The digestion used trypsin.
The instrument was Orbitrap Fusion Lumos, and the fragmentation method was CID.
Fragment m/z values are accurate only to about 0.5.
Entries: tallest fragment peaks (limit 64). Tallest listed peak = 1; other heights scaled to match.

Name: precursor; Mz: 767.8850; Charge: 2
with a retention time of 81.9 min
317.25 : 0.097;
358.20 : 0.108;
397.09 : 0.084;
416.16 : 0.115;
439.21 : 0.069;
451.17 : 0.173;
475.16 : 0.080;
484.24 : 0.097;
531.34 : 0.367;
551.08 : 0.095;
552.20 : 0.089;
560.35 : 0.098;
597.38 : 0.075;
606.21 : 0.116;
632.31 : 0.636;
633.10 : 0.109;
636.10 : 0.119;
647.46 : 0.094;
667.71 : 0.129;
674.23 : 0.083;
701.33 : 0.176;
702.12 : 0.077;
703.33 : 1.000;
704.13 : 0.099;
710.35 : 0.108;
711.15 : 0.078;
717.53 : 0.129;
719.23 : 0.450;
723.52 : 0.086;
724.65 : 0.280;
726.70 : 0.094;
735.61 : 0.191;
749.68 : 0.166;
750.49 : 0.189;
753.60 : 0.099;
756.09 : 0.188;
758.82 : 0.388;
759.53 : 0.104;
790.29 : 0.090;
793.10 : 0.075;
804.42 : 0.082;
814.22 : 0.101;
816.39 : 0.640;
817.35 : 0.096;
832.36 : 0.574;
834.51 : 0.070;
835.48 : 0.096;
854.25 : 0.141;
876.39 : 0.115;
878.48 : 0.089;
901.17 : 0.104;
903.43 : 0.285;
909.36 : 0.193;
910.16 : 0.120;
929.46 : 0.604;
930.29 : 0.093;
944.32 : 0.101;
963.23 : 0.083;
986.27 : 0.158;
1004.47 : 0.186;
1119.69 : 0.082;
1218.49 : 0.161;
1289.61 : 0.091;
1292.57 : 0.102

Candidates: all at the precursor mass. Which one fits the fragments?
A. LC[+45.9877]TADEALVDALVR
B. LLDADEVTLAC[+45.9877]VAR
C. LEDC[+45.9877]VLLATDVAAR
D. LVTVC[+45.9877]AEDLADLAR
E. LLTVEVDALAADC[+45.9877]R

C = LEDC[+45.9877]VLLATDVAAR. The b and y ions that match come to 3 for A, 5 for B, 18 for C, 3 for D and 2 for E.

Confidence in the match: 99%
Peak labels: 317.25 is y3, 358.20 is b3, 416.16 is y4, 531.34 is y5, 606.21 is b5, 632.31 is y6, 701.33 is b6-H2O, 703.33 is y7, 719.23 is b6, 758.82 is prec-H2O(2+), 816.39 is y8, 817.35 is y8 M+1, 832.36 is b7, 903.43 is b8, 929.46 is y9, 930.29 is y9 M+1, 1004.47 is b9, 1218.49 is b11, 1289.61 is b12, 1292.57 is y12